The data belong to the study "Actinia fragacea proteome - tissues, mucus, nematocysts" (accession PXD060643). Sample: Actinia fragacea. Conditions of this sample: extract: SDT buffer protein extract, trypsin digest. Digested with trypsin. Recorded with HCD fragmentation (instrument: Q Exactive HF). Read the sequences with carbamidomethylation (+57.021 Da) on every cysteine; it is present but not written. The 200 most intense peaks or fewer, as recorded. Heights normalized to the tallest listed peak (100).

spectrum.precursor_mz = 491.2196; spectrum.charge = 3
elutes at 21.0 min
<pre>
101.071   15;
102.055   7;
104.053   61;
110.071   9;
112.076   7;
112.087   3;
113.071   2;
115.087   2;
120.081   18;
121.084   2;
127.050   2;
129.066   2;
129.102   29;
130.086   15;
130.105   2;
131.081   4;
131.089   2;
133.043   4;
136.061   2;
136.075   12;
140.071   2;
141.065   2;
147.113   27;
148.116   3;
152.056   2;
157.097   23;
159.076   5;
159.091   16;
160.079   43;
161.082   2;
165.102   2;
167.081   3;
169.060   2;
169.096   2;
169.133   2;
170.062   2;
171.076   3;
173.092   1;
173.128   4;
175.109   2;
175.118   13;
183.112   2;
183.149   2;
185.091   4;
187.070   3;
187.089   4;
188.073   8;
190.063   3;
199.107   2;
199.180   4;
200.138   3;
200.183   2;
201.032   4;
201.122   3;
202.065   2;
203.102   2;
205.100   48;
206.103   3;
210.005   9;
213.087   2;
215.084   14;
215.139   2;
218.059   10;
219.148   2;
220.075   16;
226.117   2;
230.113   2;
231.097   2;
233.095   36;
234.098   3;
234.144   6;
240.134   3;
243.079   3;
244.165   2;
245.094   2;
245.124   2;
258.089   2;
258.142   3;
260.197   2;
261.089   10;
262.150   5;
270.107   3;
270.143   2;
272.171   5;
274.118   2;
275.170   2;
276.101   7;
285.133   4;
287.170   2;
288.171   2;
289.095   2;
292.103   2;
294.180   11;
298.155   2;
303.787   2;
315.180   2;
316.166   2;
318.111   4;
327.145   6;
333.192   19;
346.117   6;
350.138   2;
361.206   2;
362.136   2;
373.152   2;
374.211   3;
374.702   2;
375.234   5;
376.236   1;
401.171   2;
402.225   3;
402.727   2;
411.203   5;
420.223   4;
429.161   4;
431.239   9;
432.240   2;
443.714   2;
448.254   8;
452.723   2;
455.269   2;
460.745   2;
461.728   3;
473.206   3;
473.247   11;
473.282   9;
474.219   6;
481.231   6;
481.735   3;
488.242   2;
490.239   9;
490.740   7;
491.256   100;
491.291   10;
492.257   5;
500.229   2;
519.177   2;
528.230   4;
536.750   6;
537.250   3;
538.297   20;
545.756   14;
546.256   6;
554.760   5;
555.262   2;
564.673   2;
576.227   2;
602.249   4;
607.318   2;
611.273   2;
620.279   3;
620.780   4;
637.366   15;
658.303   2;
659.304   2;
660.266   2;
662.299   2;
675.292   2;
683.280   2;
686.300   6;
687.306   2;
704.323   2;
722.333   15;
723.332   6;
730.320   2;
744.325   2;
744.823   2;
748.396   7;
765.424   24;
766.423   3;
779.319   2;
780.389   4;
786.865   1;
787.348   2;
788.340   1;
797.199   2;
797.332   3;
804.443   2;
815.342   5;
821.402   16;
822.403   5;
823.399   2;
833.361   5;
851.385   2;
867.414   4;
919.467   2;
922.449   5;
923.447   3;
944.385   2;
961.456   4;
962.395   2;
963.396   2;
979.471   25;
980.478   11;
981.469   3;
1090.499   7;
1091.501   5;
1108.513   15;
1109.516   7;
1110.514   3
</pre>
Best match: MTMEGTVN(-nh3)GHHFK [moderate, 70%]
Peak assignments:
147.113 y1
294.180 y2
431.239 y3
722.333 y6
821.402 y7
411.203 y7++
922.449 y8
461.728 y8++
979.471 y9
1108.513 y10
554.760 y10++
620.279 y11++
233.095 b2
129.102 y1-H2O
130.086 y1-NH3
452.723 y8-H2O++
961.456 y9-H2O
481.231 y9-H2O++
1090.499 y10-H2O
545.756 y10-H2O++
611.273 y11-H2O++
215.084 b2-H2O
205.100 a2
131.081 GT-CO internal
141.065 GT-H2O internal
159.076 GT internal
169.060 EG-H2O internal
173.128 TV-CO internal
183.112 TV-H2O internal
187.070 EG internal
201.122 TV internal
240.134 GTV-H2O internal
243.079 ME-H2O internal
258.142 GTV internal
261.089 ME internal
285.133 HF internal
292.103 N(-nh3)GH internal
318.111 MEG internal
362.136 TME internal
429.161 N(-nh3)GHH internal
102.055 immonium E
104.053 immonium M
110.071 immonium H
120.081 immonium F
121.084 immonium F isotope
130.105 y1-H2O isotope
131.089 y1-NH3 isotope
148.116 y1 isotope
206.103 a2 isotope
234.098 b2 isotope
432.240 y3 isotope
481.735 y9-H2O++ isotope
546.256 y10-H2O++ isotope
555.262 y10++ isotope
620.780 y11++ isotope
723.332 y6 isotope
822.403 y7 isotope
823.399 y7 2nd isotope
923.447 y8 isotope
980.478 y9 isotope
1091.501 y10-H2O isotope
1109.516 y10 isotope
1110.514 y10 2nd isotope